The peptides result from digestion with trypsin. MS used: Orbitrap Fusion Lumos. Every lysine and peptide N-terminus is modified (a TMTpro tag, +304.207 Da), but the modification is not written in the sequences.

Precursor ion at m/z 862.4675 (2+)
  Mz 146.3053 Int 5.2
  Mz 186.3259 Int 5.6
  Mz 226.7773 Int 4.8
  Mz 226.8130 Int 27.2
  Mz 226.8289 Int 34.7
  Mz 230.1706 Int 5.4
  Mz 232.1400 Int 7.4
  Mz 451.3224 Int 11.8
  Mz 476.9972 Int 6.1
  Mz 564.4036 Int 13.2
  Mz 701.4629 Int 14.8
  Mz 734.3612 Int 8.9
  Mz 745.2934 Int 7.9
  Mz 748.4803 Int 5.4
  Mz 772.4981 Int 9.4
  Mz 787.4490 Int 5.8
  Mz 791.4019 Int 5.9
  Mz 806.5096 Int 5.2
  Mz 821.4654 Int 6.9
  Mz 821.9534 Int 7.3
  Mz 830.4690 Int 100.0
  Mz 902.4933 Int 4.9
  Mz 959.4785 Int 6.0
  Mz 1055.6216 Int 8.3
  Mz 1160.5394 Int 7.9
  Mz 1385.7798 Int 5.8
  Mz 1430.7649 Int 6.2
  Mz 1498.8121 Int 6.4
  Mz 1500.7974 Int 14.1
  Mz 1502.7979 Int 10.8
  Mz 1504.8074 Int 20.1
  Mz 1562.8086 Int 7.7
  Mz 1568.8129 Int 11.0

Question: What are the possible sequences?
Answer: NADEM(ox)AAHLK
Reliability: 99%
Alternative assignments: none

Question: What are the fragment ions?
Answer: 451.3224: y1+, 564.4036: y2+, 701.4629: y3+, 734.3612: b4+, 772.4981: y4+, 830.4690: precursor-CH4SO++, 959.4785: b7-CH4SO+, 1055.6216: y7-CH4SO+, 1160.5394: b8+

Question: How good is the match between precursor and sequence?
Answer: Since the calculated m/z is 862.4683, the error works out to -0.9 ppm.

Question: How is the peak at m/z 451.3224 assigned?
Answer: The peak at m/z 451.3224 is the ion y1+, which here means the last residue (K), charge 1+.

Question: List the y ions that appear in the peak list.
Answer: y1, y2, y3 and y4.

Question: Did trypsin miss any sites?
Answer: No missed cleavages.